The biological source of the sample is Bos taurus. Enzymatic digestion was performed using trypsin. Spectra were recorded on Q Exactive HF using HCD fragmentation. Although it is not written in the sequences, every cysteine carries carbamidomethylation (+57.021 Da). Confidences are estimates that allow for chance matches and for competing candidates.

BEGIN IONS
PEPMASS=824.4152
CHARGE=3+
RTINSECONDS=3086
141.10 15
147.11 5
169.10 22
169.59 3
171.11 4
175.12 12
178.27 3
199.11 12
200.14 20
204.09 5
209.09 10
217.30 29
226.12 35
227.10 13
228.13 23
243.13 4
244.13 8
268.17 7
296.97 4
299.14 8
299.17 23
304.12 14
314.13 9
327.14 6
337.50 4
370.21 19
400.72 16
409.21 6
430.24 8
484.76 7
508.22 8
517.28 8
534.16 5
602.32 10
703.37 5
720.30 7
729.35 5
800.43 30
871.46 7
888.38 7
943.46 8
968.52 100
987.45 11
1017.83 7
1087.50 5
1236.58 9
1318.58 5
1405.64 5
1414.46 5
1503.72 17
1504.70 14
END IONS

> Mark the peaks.
175.12 (y1 +R), 430.24 (y4 +PSA), 602.32 (y6 +AT), 703.37 (y7 +T), 800.43 (y8 +P), 400.72 (y8(2+)), 871.46 (y9 +A), 968.52 (y10 +P), 484.76 (y10(2+)), 228.13 (b2 +NL), 299.17 (b3 +A), 370.21 (b4 +A), 517.28 (b5 +F), 1503.72 (b15), 200.14 (a2), 141.10 (int(PA-28)), 169.10 (int(PA)), 171.11 (int(AV)), 199.11 (int(PT)), 268.17 (int(PAV)), 508.22 (int(PASHD))

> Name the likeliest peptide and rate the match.
NLAAFPASHDPDPAVPAPTATPSAR
Confidence: 0.99

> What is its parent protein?
non-specific serine/threonine protein kinase (MINK1, F6Q3P6), residues 608 to 632.

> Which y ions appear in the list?
y1, y4, y6, y7, y8, y9 and y10.

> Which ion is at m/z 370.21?
What appears at m/z 370.21 is b4, namely the first 4 residues (NLAA), charge 1+.

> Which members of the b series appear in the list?
b2, b3, b4, b5 and b15.